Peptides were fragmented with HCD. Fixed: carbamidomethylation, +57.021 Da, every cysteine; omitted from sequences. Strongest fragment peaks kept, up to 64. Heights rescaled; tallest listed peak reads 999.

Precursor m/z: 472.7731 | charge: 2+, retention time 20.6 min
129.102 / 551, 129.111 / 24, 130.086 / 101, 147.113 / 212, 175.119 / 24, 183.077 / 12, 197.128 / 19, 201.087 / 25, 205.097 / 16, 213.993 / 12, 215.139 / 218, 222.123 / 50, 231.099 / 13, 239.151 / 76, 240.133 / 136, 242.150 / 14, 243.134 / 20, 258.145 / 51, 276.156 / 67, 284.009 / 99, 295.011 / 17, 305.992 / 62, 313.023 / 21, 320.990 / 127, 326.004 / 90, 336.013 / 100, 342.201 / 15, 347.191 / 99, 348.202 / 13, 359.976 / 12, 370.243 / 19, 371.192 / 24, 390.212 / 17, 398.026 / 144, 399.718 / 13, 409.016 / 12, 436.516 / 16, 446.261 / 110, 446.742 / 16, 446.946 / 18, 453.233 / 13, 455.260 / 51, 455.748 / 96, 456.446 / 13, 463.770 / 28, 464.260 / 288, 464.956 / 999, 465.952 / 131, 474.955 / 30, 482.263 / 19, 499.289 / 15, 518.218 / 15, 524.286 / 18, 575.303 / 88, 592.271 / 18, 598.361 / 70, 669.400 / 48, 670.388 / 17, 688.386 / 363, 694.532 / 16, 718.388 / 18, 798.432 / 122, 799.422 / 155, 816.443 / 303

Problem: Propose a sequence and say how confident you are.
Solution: KQIEVAEK (confidence 99%)

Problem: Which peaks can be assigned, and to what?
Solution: y1-H2O+ = 129.102, y1-NH3+ = 130.086, y1+ = 147.113, AE-H2O internal = 183.077, AE internal = 201.087, IE-CO internal = 215.139, b2-H2O+ = 239.151, b2-NH3+ = 240.133, QI internal = 242.150, IE internal = 243.134, y2-H2O+ = 258.145, y2+ = 276.156, IEV internal = 342.201, y3+ = 347.191, b3+ = 370.243, QIE internal = 371.192, b7++ = 399.718, y4+ = 446.261, precursor-H2O++ = 463.770, precursor-NH3++ = 464.260, b4-NH3+ = 482.263, b4+ = 499.289, y5+ = 575.303, b5+ = 598.361, b6+ = 669.400, y6-H2O+ = 670.388, y6+ = 688.386, b7+ = 798.432, y7-NH3+ = 799.422, y7+ = 816.443